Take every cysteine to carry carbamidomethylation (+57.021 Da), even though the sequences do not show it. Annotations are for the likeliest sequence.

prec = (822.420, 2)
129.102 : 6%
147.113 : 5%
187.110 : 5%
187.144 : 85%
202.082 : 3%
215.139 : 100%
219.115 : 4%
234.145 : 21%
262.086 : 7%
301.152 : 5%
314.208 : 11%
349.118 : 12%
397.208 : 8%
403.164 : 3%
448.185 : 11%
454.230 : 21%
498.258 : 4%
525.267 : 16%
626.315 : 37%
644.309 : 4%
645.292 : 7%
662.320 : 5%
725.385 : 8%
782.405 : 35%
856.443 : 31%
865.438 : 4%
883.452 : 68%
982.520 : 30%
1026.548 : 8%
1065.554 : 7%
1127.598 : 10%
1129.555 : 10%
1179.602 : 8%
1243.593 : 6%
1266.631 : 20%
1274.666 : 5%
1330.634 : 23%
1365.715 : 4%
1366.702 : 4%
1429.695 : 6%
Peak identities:
ion	m/z
b2+	215.139
a2+	187.144
y9+	883.452
y6+	626.315
y8+	782.405
y10+	982.520
y13+	1330.634
y2+	234.145
y4+	454.230
y13-CH4SO+	1266.631
y5+	525.267
int SNM[+15.9949]	349.118
int VSNM[+15.9949]	448.185
b3+	314.208
y11+	1129.555
y3+	397.208
y12-CH4SO+	1179.602
y7+	725.385
b6-NH3+	645.292
int NM[+15.9949]	262.086
y11-CH4SO+	1065.554
y12+	1243.593
y14+	1429.695
y1-H2O+	129.102
y1+	147.113
int VSN	301.152
b6+	662.320
y9-H2O+	865.438
b5-NH3+	498.258
b6-H2O+	644.309
int SN	202.082
Candidate sequences:
1. TLVSNM[+15.9949]VTGVTAGYSK (confidence 99%)
Modifications: oxidation on M6 | Elemental formula: C70H118N18O25S | Calculated mass: 1642.8236 Da | Matched intensity: 89% | From protein: Large ribosomal subunit protein uL6 (rplF, Q0RRQ6) | Location: 70-85 | Residues whose order the peaks leave open: T1-L2
Probable co-eluting peptide: GAGGGAFTGLPGGAYHVR, charge 2, m/z 822.92; its peaks: y8+ 856.443, y10+ 1026.548, y11+ 1127.598, y12+ 1274.666

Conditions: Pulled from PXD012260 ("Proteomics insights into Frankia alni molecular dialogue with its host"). organism=Frankia alni ACN14a. Conditions of this sample: strain: ACN14a. Peptides were produced with trypsin as the protease. Mass spectrometer: Q Exactive.